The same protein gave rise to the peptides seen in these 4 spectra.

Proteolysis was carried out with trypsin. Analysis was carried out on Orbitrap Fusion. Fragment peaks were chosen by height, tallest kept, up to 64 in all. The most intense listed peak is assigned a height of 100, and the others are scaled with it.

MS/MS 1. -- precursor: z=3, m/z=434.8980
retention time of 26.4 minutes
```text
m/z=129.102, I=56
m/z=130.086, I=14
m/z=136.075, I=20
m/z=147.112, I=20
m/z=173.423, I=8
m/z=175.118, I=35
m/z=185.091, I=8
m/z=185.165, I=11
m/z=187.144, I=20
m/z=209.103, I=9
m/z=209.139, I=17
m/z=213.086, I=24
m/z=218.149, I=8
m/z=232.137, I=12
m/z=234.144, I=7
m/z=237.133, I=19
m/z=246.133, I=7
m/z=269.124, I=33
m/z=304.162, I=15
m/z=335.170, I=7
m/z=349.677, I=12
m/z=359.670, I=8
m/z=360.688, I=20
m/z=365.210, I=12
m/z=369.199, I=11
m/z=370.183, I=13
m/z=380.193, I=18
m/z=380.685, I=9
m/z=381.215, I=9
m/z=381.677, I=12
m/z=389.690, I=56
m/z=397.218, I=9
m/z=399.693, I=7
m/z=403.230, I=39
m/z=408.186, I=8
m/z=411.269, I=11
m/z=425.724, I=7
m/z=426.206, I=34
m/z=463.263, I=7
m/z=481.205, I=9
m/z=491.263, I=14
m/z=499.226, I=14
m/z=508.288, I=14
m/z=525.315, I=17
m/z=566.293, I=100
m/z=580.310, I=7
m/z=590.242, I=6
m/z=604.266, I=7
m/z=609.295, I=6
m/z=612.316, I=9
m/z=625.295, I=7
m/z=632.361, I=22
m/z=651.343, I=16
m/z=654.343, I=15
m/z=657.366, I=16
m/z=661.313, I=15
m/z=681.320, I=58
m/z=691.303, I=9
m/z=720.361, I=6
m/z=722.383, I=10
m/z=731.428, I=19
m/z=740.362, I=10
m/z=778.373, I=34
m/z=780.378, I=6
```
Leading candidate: KKPGNPDYVER
Confidence: 99%
Matched peaks: 129.102 (b_2++), 136.075 (imm. Y), 175.118 (y_1), 185.091 (internal-PD-CO), 213.086 (internal-PD), 269.124 (internal-PGN), 304.162 (y_2), 360.688 (b_7-NH3++), 369.199 (b_7++), 380.685 (y_6-H2O++), 389.690 (y_6++), 397.218 (internal-KPGN), 403.230 (y_3), 411.269 (b_4), 481.205 (internal-PGNPD), 491.263 (b_9-H2O++), 508.288 (b_5-NH3), 525.315 (b_5), 566.293 (y_4), 681.320 (y_5), 720.361 (b_7-NH3), 778.373 (y_6)
Likely co-fragmented peptide: HVETLAAK [z=2] - 147.112 (y_1), 218.149 (y_2), 237.133 (b_2), 580.310 (b_5), 632.361 (y_6), 651.343 (b_6), 722.383 (b_7), 731.428 (y_7)

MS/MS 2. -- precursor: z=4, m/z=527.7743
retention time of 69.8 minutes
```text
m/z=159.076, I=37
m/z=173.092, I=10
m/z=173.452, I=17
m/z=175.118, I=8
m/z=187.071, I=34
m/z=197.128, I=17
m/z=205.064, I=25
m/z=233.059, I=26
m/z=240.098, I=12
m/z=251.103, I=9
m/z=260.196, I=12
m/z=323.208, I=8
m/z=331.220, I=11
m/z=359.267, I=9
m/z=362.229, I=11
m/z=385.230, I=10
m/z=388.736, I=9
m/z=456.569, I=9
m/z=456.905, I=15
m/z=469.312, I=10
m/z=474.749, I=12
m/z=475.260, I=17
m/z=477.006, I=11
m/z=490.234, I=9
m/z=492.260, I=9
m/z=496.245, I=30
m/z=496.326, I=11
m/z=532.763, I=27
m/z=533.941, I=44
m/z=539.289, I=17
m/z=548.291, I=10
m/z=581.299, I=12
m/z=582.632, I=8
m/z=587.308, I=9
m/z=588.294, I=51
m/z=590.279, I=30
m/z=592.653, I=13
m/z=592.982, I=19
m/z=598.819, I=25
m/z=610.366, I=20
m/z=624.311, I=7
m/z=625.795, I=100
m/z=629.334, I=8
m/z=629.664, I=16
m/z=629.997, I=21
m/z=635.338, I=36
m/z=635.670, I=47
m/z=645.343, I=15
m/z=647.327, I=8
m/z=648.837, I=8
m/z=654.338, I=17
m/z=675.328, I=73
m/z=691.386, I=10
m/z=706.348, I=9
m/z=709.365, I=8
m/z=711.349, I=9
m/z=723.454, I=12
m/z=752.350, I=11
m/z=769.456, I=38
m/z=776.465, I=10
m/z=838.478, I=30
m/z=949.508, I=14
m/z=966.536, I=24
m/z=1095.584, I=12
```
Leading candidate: GEQQKVNQTEQDLNHVLK
Confidence: 99%
Matched peaks: 159.076 (a_2), 187.071 (b_2), 260.196 (y_2), 359.267 (y_3), 362.229 (y_6++), 475.260 (y_8-NH3++), 496.326 (y_4), 539.289 (y_9-H2O++), 548.291 (y_9++), 598.819 (y_10++), 610.366 (y_5), 654.338 (y_11-NH3++), 711.349 (y_12-NH3++), 723.454 (y_6), 838.478 (y_7), 949.508 (y_8-NH3), 966.536 (y_8), 1095.584 (y_9)

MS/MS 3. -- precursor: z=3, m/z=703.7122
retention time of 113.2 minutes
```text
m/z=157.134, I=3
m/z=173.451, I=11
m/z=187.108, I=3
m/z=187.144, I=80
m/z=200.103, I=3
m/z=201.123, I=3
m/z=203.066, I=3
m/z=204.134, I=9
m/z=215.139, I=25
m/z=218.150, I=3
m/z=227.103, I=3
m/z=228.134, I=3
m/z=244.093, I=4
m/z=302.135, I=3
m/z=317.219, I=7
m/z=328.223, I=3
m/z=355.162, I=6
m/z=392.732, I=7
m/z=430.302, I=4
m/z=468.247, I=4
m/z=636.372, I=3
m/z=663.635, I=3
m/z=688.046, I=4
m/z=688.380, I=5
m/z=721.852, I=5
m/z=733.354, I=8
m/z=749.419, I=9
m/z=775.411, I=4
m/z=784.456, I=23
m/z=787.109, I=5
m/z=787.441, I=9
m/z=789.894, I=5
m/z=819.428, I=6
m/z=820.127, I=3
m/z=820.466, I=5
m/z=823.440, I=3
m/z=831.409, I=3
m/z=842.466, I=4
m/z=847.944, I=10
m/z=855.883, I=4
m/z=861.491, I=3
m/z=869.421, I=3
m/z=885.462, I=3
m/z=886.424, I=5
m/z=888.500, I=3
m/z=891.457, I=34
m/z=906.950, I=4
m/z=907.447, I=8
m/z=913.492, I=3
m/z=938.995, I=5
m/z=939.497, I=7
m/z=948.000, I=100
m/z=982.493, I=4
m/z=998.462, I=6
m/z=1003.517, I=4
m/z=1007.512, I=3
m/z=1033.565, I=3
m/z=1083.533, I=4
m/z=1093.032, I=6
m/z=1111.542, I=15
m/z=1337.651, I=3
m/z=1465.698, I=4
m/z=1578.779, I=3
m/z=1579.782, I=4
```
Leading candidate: TILSGIREYYEPEQLIGK
Confidence: 99%
Matched peaks: 187.108 (y_2-NH3), 187.144 (a_2), 201.123 (internal-LS), 204.134 (y_2), 215.139 (b_2), 227.103 (internal-EP), 317.219 (y_3), 328.223 (b_3), 355.162 (internal-PEQ), 392.732 (y_7++), 430.302 (y_4), 468.247 (internal-PEQL), 784.456 (y_7), 819.428 (y_13++), 831.409 (b_14-H2O++), 847.944 (y_14++), 891.457 (y_15++), 913.492 (y_8), 938.995 (y_16-H2O++), 939.497 (y_16-H2O++ 13C), 948.000 (y_16++), 1033.565 (b_9)

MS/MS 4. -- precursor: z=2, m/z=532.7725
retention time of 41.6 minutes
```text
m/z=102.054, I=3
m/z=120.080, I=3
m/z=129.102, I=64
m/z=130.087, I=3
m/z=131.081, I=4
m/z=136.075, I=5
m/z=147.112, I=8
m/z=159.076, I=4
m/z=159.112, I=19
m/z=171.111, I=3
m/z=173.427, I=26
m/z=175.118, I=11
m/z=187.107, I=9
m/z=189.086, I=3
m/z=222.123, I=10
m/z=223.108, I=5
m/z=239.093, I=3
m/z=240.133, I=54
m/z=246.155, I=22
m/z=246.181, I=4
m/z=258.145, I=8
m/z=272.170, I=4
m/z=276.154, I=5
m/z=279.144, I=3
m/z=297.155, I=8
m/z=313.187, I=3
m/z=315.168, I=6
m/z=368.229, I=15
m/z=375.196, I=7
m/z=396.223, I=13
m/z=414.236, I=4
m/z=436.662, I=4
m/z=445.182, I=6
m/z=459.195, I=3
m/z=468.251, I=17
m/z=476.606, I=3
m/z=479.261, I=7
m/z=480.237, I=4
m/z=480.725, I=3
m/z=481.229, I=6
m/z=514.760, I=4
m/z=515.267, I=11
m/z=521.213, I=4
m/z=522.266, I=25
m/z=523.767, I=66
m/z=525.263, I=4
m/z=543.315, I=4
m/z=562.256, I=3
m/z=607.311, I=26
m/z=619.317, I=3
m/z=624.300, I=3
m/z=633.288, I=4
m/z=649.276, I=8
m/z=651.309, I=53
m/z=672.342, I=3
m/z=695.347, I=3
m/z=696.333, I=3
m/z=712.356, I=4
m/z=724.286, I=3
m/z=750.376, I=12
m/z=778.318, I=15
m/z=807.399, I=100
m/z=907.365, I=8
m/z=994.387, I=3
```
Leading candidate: EKGVEFEAR
Confidence: 99%
Matched peaks: 102.054 (a_1), 120.080 (imm. F), 175.118 (y_1), 240.133 (b_2-H2O), 246.155 (y_2), 258.145 (b_2), 297.155 (b_3-H2O), 315.168 (b_3), 375.196 (y_3), 396.223 (b_4-H2O), 414.236 (b_4), 468.251 (y_8++), 522.266 (y_4), 523.767 (prec-H2O++), 525.263 (b_5-H2O), 633.288 (y_5-H2O), 651.309 (y_5), 672.342 (b_6-H2O), 750.376 (y_6), 807.399 (y_7)

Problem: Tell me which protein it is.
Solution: Lysine--tRNA ligase (lysS, A0ABV2FU65, Enterocloster citroniae).

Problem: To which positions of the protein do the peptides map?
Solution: GEQQKVNQTEQDLNHVLK (2-19), EKGVEFEAR (349-357), KKPGNPDYVER (395-405), TILSGIREYYEPEQLIGK (581-598).

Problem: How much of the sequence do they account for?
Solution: 56 of the 649 residues, or 9%.